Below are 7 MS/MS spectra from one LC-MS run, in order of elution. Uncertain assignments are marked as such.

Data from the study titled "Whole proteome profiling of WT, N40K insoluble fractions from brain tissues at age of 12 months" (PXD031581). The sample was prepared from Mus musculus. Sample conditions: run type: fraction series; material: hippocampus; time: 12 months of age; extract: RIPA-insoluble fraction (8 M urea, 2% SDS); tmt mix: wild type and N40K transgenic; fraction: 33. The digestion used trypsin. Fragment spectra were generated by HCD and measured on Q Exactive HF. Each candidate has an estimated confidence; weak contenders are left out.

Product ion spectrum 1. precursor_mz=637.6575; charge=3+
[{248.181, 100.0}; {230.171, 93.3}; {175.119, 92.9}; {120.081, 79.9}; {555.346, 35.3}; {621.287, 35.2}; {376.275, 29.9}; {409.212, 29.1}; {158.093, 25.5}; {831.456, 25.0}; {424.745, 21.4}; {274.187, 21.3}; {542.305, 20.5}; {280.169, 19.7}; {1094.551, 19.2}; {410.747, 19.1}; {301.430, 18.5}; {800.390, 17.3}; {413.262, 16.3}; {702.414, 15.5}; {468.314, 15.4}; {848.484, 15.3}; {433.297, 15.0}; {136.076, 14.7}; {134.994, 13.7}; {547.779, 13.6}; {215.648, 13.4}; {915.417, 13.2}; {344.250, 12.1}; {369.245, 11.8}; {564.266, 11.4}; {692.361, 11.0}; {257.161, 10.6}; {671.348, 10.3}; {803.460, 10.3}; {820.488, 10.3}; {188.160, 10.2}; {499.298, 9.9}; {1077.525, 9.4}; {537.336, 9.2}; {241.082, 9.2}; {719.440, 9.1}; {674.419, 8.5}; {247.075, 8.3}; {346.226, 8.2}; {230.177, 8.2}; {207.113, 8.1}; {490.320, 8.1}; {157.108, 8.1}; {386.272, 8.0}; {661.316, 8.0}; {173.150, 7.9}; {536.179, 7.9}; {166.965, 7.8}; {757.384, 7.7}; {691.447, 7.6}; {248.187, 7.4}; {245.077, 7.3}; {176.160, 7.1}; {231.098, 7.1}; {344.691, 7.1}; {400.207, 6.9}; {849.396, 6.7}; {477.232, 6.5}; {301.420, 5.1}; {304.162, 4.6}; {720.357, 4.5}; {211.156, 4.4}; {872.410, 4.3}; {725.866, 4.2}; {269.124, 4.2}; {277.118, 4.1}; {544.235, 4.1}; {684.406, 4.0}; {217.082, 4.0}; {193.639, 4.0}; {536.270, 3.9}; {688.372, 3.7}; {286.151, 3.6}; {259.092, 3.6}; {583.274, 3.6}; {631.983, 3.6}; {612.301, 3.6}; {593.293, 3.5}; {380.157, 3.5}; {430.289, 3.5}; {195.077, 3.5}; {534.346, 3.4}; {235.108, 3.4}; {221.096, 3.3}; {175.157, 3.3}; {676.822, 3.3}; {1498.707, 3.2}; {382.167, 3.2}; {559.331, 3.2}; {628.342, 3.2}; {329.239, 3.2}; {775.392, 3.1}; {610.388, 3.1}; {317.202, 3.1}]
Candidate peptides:
  [TMT6plex]-RVSFEMDEEERVR - 0.99
Theoretical neutral mass: 1909.9519 Da
Precursor error: -0.6 ppm
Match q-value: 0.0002
Protein's organism: Mus musculus
Peaks accounted for: 120.081 (Imm-F) | 157.108 (y1-H2O) | 158.093 (y1-NH3) | 175.119 (y1) | 193.639 (b1²⁺) | 207.113 (internal SF-CO) | 215.648 (y3²⁺) | 217.082 (internal DE-CO) | 230.171 (tag ion) | 231.098 (internal EE-CO) | 235.108 (internal SF) | 241.082 (internal EE-H2O) | 245.077 (internal DE) | 247.075 (internal MD) | 257.161 (y2-NH3) | 259.092 (internal EE) | 274.187 (y2) | 277.118 (internal FE) | 280.169 (y4²⁺) | 286.151 (internal ER) | 344.691 (y5²⁺) | 386.272 (b1) | 400.207 (y6-H2O²⁺) | 409.212 (y6²⁺) | 413.262 (y3-NH3) | 424.745 (b5²⁺) | 430.289 (y3) | 468.314 (b2-NH3) | 542.305 (y4-NH3) | 544.235 (internal EEER) | 547.779 (b7²⁺) | 555.346 (b3-NH3) | 559.331 (y4) | 612.301 (b8²⁺) | 631.983 (p-NH3³⁺) | 671.348 (y5-NH3) | 676.822 (b9²⁺) | 688.372 (y5) | 691.447 (a4) | 702.414 (b4-NH3) | 719.440 (b4) | 800.390 (y6-NH3) | 820.488 (a5) | 831.456 (b5-NH3) | 848.484 (b5) | 915.417 (y7-NH3) | 1077.525 (b7-NH3) | 1094.551 (b7)

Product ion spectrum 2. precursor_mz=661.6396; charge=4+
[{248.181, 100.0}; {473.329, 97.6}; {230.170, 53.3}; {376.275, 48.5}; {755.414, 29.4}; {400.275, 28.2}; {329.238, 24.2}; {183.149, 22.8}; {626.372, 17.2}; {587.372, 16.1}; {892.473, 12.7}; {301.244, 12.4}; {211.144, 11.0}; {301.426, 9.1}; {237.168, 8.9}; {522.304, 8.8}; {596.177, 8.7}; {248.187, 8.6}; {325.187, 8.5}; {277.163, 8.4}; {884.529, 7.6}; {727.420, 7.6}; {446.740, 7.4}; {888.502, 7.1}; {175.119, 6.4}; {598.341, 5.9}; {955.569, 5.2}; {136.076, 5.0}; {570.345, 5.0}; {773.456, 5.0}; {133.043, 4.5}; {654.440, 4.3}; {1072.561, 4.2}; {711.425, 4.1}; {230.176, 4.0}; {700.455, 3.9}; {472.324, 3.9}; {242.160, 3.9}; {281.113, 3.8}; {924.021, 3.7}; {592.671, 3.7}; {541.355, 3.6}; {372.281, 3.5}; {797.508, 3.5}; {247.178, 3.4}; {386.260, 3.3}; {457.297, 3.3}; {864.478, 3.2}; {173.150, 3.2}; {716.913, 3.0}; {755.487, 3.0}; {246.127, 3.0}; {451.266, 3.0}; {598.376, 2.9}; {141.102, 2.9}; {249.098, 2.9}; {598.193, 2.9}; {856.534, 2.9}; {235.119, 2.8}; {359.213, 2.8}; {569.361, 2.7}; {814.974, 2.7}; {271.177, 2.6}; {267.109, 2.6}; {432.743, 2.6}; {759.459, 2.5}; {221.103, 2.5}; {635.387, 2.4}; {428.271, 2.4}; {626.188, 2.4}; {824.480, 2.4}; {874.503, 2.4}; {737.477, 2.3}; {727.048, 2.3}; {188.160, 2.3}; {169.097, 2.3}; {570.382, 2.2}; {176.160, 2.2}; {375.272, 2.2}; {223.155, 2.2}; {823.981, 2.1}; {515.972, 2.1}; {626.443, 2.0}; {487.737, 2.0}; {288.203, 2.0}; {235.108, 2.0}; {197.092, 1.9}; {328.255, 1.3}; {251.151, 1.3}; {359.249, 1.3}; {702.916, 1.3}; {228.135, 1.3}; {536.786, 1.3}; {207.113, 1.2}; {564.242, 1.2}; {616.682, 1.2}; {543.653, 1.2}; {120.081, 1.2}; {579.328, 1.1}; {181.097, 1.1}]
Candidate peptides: no confident match

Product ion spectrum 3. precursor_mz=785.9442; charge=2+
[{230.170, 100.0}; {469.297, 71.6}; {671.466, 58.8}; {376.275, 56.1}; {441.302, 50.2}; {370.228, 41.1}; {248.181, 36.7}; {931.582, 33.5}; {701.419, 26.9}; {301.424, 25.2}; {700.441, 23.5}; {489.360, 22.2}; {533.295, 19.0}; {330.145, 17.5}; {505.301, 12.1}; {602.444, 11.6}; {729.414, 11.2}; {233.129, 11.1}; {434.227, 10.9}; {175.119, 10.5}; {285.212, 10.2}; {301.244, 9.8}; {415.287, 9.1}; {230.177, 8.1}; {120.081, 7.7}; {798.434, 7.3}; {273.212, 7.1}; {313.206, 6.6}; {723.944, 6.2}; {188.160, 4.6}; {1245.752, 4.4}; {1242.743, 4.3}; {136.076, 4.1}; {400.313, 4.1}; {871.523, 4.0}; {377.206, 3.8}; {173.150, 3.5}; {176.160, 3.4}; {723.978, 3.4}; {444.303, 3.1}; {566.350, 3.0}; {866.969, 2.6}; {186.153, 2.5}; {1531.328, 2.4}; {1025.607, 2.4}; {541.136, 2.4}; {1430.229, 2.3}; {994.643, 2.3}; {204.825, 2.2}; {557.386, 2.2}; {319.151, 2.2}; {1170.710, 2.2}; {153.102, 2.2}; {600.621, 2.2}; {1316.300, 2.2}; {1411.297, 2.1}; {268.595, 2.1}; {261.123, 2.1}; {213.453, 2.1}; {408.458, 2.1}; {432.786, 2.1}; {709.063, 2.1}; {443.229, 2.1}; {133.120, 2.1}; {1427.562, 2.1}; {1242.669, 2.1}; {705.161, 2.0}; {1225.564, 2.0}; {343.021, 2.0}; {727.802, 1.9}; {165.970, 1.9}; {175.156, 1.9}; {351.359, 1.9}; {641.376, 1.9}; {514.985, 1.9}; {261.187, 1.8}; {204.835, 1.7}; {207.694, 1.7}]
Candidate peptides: not identified

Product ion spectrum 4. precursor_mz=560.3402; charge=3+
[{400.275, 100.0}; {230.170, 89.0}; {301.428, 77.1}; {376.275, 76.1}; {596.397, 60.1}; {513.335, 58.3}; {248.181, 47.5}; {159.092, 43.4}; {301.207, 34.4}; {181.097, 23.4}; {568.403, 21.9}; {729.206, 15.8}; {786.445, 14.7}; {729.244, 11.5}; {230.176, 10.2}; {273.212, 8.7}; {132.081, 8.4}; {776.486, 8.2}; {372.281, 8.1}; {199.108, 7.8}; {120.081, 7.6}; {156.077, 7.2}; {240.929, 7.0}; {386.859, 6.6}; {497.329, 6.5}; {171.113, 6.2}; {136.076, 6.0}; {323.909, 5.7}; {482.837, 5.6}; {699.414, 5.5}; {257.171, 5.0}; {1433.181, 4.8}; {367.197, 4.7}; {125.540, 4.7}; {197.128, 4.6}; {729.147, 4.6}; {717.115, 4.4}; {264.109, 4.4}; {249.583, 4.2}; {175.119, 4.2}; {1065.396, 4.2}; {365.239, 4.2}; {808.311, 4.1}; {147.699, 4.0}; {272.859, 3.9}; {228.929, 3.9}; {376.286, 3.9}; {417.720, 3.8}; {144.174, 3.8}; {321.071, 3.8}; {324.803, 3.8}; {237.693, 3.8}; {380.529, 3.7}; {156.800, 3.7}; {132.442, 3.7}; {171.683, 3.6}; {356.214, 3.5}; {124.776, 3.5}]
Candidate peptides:
  [TMT6plex]-AVPVPTVSWHK[TMT6plex] - 0.95
Theoretical neutral mass: 1677.9972 Da
Precursor error: +0.9 ppm
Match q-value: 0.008
Protein's organism: Mus musculus
Peaks accounted for: 159.092 (Imm-W) | 171.113 (internal PT-CO) | 181.097 (internal PT-H2O) | 197.128 (internal VP) | 199.108 (internal PT) | 230.170 (tag ion) | 257.171 (y2²⁺) | 273.212 (a1) | 301.207 (b1) | 372.281 (a2) | 376.275 (y1) | 400.275 (b2) | 497.329 (b3) | 513.335 (y2) | 568.403 (a4) | 596.397 (b4) | 699.414 (y3) | 776.486 (b6-H2O) | 786.445 (y4)

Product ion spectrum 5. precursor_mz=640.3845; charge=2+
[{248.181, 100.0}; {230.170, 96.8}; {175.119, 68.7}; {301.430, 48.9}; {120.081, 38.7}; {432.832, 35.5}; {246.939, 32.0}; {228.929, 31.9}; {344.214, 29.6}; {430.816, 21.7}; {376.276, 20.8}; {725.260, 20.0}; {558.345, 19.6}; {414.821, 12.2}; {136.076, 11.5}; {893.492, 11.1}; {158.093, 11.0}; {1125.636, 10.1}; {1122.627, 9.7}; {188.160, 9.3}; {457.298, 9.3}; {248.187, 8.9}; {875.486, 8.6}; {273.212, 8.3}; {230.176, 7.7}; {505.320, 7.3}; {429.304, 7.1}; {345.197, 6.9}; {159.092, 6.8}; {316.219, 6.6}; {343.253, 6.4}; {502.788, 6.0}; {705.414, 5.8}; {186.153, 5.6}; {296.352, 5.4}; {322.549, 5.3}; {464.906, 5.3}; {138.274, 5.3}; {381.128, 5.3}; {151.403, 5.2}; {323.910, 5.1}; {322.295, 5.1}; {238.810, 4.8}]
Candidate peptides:
  [TMT6plex]-NITFTSVIR - 0.85
Theoretical neutral mass: 1278.7499 Da
Precursor error: +3.6 ppm
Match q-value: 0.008
Protein's organism: Mus musculus
Peaks accounted for: 120.081 (Imm-F) | 158.093 (y1-NH3) | 175.119 (y1) | 230.170 (tag ion) | 316.219 (a1) | 344.214 (b1) | 429.304 (a2) | 457.298 (b2) | 558.345 (b3) | 705.414 (b4) | 875.486 (b6-H2O) | 893.492 (b6)

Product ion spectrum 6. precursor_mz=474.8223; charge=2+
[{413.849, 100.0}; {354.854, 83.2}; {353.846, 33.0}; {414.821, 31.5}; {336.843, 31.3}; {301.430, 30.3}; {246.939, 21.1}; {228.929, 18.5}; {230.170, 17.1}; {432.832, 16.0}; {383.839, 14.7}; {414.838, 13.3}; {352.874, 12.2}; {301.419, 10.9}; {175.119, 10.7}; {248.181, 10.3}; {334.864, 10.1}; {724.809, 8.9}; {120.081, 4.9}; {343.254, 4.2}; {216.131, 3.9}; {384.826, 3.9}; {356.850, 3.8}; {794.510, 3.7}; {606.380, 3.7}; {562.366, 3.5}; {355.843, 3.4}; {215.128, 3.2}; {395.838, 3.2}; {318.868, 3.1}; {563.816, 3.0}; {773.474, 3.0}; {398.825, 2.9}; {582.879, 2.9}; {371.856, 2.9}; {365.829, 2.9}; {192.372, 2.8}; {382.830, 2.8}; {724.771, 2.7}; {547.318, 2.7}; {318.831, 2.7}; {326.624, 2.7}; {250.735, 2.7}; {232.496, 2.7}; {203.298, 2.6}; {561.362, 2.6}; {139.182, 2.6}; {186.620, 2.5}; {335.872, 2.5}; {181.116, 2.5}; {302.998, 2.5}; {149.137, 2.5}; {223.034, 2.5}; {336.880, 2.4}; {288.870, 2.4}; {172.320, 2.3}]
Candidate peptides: unassigned

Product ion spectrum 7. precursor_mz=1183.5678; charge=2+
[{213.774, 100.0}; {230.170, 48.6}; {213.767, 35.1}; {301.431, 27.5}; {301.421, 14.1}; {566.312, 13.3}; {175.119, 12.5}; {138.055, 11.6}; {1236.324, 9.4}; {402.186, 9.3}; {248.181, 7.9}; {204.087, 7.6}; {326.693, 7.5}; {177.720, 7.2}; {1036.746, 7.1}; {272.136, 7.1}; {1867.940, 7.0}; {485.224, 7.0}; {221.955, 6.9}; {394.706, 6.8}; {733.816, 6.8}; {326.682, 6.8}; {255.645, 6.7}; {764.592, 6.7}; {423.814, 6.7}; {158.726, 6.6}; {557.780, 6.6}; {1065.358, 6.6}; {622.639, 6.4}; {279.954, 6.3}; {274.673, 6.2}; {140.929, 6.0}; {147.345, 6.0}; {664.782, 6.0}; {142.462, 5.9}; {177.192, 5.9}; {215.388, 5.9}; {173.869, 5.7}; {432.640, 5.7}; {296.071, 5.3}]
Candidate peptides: no confident match